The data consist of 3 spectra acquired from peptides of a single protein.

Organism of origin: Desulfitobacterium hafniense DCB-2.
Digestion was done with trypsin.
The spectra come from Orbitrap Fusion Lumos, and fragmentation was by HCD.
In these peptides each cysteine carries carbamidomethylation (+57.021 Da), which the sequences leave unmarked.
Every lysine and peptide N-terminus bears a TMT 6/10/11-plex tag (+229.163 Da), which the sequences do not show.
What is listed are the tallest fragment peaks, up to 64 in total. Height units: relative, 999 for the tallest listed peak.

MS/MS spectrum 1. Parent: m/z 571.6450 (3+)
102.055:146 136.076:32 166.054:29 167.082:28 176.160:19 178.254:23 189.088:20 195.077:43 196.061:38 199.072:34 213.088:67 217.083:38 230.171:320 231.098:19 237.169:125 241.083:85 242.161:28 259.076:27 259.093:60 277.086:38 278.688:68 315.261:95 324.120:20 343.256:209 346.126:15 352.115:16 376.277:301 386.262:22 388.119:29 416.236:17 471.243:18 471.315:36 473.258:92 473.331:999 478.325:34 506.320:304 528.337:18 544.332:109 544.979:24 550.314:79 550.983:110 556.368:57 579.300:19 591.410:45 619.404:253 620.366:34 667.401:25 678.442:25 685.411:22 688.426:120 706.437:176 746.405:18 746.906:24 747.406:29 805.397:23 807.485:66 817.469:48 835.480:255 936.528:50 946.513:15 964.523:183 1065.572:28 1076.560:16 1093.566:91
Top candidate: IYLSEEEM[Oxidation]PK (confidence 99%)
Peaks accounted for: imm. E = 102.055, imm. Y = 136.076, int SE-CO = 189.088, int SE-H2O = 199.072, int SE = 217.083, whole tag = 230.171, int EE-CO = 231.098, y2++ = 237.169, int EE-H2O = 241.083, int EM[Oxidation]-H2O = 259.076, int EE = 259.093, int EM[Oxidation] = 277.086, a1 = 315.261, b1 = 343.256, int SEE = 346.126, y1 = 376.277, y2 = 473.331, a2 = 478.325, b2 = 506.320, precursor-CH4SO+++ = 550.314, y3-CH4SO = 556.368, a3 = 591.410, b3 = 619.404, y3 = 620.366, a4 = 678.442, y4-CH4SO = 685.411, b4-H2O = 688.426, b4 = 706.437, a5 = 807.485, b5-H2O = 817.469, b5 = 835.480, a6 = 936.528, b6-H2O = 946.513, b6 = 964.523, a7 = 1065.572, b7 = 1093.566

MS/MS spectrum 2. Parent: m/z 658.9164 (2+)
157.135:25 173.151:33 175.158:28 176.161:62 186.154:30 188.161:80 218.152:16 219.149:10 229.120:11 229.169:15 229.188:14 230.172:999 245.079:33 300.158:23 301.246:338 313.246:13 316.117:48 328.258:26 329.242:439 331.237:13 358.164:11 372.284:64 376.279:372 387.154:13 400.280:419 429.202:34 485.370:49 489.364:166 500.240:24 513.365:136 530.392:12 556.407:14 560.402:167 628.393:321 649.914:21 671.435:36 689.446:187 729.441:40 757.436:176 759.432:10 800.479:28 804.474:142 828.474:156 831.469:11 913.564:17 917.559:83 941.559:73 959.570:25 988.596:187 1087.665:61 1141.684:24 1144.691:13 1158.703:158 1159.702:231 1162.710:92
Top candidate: VAIDEALK (confidence 99%)
Peaks accounted for: int ID = 229.120, whole tag = 230.172, int DE = 245.079, int AID = 300.158, a1 = 301.246, int DEA = 316.117, b1 = 329.242, int IDE = 358.164, a2 = 372.284, y1 = 376.279, b2 = 400.280, int AIDE = 429.202, a3 = 485.370, y2 = 489.364, b3 = 513.365, y3 = 560.402, b4 = 628.393, precursor-H2O++ = 649.914, y4-H2O = 671.435, y4 = 689.446, a5 = 729.441, b5 = 757.436, a6 = 800.479, y5 = 804.474, b6 = 828.474, a7 = 913.564, y6 = 917.559, b7 = 941.559, y7 = 988.596

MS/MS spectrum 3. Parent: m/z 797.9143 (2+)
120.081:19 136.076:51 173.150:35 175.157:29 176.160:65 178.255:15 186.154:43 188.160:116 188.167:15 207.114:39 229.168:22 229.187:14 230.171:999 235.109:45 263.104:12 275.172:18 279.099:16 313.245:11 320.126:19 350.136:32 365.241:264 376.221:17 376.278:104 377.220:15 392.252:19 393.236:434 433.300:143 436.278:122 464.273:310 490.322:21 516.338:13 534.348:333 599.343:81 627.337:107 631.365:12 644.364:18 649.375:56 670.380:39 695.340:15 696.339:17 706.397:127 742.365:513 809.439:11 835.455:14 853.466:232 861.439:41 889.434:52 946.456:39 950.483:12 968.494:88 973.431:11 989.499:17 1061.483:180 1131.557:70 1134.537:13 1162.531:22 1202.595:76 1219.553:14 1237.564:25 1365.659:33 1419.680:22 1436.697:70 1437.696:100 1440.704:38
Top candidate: YAYDFGDTGK (confidence 99%)
Peaks accounted for: imm. F = 120.081, imm. Y = 136.076, int AY-CO = 207.114, whole tag = 230.171, int AY = 235.109, int DF = 263.104, int YD = 279.099, int DFG = 320.126, int AYD = 350.136, a1 = 365.241, y1 = 376.278, b1 = 393.236, y2 = 433.300, a2 = 436.278, b2 = 464.273, y3-H2O = 516.338, y3 = 534.348, a3 = 599.343, b3 = 627.337, y4-H2O = 631.365, y4 = 649.375, y5 = 706.397, b4 = 742.365, y6-H2O = 835.455, y6 = 853.466, a5 = 861.439, b5 = 889.434, b6 = 946.456, y7-H2O = 950.483, y7 = 968.494, b7 = 1061.483, y8 = 1131.557, a8 = 1134.537, b8 = 1162.531, y9 = 1202.595, b9 = 1219.553

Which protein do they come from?
tryptophan synthase (Dhaf_0861, B8FX38).

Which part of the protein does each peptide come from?
IYLSEEEMPK (8-17), YAYDFGDTGK (308-317), VAIDEALK (394-401).

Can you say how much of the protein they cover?
Coverage: 28 of 455 residues, 6%.